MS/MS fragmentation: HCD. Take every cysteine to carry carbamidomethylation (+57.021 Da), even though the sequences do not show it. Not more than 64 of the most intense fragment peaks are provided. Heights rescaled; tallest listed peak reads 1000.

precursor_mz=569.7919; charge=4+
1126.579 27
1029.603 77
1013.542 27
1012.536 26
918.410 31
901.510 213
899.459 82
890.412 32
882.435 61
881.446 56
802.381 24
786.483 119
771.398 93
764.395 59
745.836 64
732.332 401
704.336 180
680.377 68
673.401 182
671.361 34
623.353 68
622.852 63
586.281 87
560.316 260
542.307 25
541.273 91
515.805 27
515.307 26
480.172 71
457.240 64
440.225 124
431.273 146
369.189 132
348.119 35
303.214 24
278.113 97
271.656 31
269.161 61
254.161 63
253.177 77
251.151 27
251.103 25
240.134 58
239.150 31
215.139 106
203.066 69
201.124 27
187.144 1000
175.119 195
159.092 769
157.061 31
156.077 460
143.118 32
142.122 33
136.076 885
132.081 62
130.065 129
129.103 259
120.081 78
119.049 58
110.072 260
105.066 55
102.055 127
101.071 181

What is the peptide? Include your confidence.
1) RPDAEYWNSQKDLLEQKR | 99%

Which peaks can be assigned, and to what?
101.07 Imm-Q; 102.06 Imm-E; 136.08 Imm-Y; 159.09 Imm-W; 175.12 y1+; 254.16 b2+; 271.66 y4-H2O++; 303.21 y2+; 369.19 b3+; 431.27 y3+; 440.23 b4+; 515.31 y8++; 515.81 y8++ isotope; 542.31 y4-H2O+; 560.32 y4+; 622.85 y10++; 623.35 y10++ isotope; 671.36 y11-NH3++; 673.40 y5+; 704.34 a6+; 732.33 b6+; 745.84 b12++; 764.40 y12-NH3++; 786.48 y6+; 802.38 b13++; 890.41 a7+; 901.51 y7+; 918.41 b7+; 1029.60 y8+

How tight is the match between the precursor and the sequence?
Compared with the calculated m/z (569.7909), the error amounts to +1.7 ppm.

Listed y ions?
y1, y2, y3, y4, y5, y6, y7, y8 and y10.

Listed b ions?
b2, b3, b4, b6, b7, b12 and b13.